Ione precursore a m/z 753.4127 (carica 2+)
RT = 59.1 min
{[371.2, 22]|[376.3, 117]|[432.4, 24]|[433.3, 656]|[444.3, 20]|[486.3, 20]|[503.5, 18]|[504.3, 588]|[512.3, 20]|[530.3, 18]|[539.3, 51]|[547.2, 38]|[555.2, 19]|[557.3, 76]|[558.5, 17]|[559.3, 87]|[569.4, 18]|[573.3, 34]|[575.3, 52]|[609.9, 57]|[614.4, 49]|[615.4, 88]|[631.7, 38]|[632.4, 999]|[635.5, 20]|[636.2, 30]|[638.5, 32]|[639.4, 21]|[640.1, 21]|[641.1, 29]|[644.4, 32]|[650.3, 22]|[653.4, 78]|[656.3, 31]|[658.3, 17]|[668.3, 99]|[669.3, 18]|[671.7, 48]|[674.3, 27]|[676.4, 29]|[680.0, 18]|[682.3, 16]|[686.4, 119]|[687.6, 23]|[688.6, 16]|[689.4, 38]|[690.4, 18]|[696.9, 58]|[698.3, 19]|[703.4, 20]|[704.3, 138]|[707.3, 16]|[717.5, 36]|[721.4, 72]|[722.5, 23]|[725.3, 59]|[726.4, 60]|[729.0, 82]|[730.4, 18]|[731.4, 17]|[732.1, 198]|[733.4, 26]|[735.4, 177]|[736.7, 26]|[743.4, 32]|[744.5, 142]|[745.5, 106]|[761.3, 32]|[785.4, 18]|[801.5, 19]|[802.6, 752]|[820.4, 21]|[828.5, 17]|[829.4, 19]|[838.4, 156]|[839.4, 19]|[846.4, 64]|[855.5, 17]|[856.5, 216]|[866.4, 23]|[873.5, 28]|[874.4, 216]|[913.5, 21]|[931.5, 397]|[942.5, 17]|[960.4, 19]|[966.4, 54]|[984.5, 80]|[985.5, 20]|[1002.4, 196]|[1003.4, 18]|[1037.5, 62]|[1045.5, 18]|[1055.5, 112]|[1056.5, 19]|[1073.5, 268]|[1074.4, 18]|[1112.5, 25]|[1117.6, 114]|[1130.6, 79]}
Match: LSSTWEGIQAGK[TMT6plex]
Estimated confidence: 99%
Not ruled out: none
PTMs: a TMT 6/10/11-plex tag on K12; Theoretical neutral mass: 1504.8088 Da; Error: +1.3 ppm; Intensity explained: 72%; Cleavages seen: 10 of 11; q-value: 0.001; Source protein: Transaldolase (TALDO1, P37837); Protein positions: 143-154; Taxon: Homo sapiens; Order taken from the database: S3-T4
Peak assignments: b4-H2O = 371.2 | y1 = 376.3 | y2 = 433.3 | y3 = 504.3 | a5 = 547.2 | b5-H2O = 557.3 | y8 2+ = 559.3 | b5 = 575.3 | y4-H2O = 614.4 | y4-NH3 = 615.4 | y4 = 632.4 | y10 2+ = 653.4 | b6-H2O = 686.4 | y11 2+ = 696.9 | b6 = 704.3 | b7-H2O = 743.4 | prec-H2O 2+ = 744.5 | y5 = 745.5 | b7 = 761.3 | y6 = 802.6 | a8 = 846.4 | b8-H2O = 856.5 | b8 = 874.4 | y7-H2O = 913.5 | y7 = 931.5 | b9-H2O = 984.5 | b9 = 1002.4 | b9 isotope = 1003.4 | b10-H2O = 1055.5 | b10 = 1073.5 | b10 isotope = 1074.4 | b11-H2O = 1112.5 | y8 = 1117.6 | b11 = 1130.6

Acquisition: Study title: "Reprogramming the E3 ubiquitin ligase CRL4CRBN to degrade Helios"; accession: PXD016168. The biological material was derived from Homo sapiens. Sample conditions: run type: fraction series; strain: Jurkat; material: cells; health: T-cell acute lymphoblastic leukemia cell line; time: 4 hours; tmt channels: vehicle (DMSO) x3, ALV1 1 µM, ALV2 1 µM; fraction: 6. Peptides were generated by digestion with trypsin. Acquisition: CID on Orbitrap Fusion Lumos. Fragment masses are of low resolution, good to about 0.5 m/z.